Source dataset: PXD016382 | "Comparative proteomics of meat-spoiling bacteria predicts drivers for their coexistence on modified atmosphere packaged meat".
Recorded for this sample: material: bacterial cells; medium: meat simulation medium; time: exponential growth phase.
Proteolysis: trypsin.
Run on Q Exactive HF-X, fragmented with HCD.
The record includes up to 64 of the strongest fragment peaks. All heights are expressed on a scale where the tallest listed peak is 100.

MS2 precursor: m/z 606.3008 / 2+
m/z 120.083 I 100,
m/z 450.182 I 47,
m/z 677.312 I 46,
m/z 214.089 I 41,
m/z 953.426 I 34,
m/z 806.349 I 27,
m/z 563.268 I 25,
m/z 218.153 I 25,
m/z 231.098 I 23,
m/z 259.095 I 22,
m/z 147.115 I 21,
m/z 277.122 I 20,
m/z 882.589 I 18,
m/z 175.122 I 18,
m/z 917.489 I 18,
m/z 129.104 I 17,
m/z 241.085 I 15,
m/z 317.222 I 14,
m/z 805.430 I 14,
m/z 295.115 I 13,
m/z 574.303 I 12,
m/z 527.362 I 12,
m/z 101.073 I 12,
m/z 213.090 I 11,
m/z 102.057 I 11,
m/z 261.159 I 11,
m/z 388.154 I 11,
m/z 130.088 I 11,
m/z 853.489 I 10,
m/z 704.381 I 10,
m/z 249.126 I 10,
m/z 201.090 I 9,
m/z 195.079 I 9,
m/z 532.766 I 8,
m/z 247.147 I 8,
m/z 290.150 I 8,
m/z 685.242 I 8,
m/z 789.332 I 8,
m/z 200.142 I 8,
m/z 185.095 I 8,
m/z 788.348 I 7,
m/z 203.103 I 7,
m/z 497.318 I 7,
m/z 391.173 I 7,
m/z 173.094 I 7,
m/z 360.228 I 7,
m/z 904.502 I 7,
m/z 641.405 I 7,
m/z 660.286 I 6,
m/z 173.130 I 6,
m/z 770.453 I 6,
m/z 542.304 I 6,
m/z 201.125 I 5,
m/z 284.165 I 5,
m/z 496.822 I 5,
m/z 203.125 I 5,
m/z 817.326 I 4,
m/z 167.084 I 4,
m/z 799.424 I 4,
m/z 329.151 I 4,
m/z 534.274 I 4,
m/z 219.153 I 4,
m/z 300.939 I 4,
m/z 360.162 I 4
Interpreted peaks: y1 (147.115); y2 (218.153); y3 (317.222); y5 (527.362); y6 (641.405); y7 (770.453); y8 (917.489); y9²⁺ (532.766); b2 (295.115); b5 (685.242); y1-H2O (129.104); y1-NH3 (130.088); y2-H2O (200.142); y2-NH3 (201.125); y8-CH4SO (853.489); prec-CH4SO²⁺ (574.303); imm E (102.057); imm F (120.083)
Plausible peptides:
1) FM[Oxidation]M[Oxidation]ENPIVAK	99%
Modified residues: oxidation on M2 and oxidation on M3
Calculated mass: 1210.5726 Da
Error: +11.9 ppm
Explained intensity: 35%
Cleavages seen: 8 of 9
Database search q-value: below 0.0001
Neutral mass: 1210.587 Da
Residues the ladder does not order: P6-I7